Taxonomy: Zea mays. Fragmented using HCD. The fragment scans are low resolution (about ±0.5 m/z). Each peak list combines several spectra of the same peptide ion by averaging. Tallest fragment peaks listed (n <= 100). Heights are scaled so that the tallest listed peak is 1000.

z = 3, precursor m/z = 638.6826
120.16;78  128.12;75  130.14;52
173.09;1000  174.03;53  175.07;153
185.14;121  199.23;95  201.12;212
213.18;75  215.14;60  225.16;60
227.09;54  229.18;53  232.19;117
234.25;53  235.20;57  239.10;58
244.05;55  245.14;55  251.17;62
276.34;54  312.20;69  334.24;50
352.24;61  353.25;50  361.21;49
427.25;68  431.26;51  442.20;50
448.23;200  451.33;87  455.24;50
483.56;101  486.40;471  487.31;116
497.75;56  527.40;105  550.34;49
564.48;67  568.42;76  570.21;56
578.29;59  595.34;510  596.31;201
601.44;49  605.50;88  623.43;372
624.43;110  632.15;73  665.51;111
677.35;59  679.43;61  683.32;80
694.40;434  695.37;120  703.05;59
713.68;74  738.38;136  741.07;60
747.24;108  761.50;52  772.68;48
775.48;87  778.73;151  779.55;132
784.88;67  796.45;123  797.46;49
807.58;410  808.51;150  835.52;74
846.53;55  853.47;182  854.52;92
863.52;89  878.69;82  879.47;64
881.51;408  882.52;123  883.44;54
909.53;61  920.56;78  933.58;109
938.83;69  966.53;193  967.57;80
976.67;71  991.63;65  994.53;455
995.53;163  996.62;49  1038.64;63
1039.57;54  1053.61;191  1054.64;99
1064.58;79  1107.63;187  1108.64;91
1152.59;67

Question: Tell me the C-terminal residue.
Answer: Arginine (R)

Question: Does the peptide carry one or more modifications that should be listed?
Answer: No, nothing to report.

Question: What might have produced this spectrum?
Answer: IHTVIDSDLILVFSEGR
Reliability: 99%
Next best: none close

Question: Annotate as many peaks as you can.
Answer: imm. F 120.16 | y1 175.07 | y2-NH3 215.14 | y2 232.19 | b2 251.17 | b3-H2O 334.24 | b3 352.24 | y3 361.21 | y4-NH3 431.26 | y4 448.23 | b4 451.33 | b5 564.48 | y5-NH3 578.29 | y5 595.34 | y5 iso1 596.31 | y6-NH3 677.35 | b6 679.43 | y6 694.40 | y6 iso1 695.37 | y7 807.58 | y7 iso1 808.51 | b8 881.51 | b8 iso1 882.52 | y8 920.56 | b9 994.53 | b9 iso1 995.53 | b10 1107.63 | b10 iso1 1108.64

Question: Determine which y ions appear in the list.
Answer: y1, y2, y3, y4, y5, y6, y7 and y8.

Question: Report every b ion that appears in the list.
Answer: b2, b3, b4, b5, b6, b8, b9 and b10.

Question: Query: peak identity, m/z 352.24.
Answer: Peak at m/z 352.24, assigned b3: the first 3 residues (IHT), charge 1+.